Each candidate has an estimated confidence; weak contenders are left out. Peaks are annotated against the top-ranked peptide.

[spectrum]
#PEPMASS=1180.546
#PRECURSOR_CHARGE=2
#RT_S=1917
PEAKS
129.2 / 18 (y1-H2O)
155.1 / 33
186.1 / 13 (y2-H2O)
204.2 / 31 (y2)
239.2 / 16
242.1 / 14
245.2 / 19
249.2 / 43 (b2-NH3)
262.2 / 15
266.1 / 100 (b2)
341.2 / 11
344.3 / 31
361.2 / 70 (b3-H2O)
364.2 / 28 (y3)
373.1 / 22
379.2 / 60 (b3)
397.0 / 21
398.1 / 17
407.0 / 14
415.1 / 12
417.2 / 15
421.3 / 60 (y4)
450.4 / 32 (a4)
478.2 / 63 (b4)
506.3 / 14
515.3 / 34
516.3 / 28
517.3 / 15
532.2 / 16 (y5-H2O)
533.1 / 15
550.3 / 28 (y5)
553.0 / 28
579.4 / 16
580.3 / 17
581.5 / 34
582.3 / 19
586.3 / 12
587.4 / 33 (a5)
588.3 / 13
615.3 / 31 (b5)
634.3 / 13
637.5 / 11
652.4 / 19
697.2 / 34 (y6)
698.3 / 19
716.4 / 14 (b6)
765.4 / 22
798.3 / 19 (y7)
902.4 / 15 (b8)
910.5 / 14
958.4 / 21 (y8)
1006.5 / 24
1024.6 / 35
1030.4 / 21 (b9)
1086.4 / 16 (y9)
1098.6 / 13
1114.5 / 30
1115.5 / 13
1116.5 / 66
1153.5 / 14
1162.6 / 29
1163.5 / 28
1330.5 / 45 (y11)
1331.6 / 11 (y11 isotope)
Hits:
1. HQLVHTGEKPFQC[+57.0215]TFEGC[+57.0215]GK	0.99
Backbone bonds with an ion: 15 of 19
Neutral mass: 2359.077 Da

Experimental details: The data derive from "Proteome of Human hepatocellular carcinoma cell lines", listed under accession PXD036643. Taxon: Homo sapiens. The sample: run type: fraction series; strain: HCCLM3; material: cultured cells; health: hepatocellular carcinoma; medium: DMEM with 10% fetal bovine serum; extract: whole-cell lysate tryptic peptides, high-pH reversed-phase fractionated; fraction: 4. The peptides result from digestion with trypsin. Spectra were recorded on Q Exactive HF using HCD fragmentation. Low-resolution MS/MS; allow 0.5 m/z on fragment masses.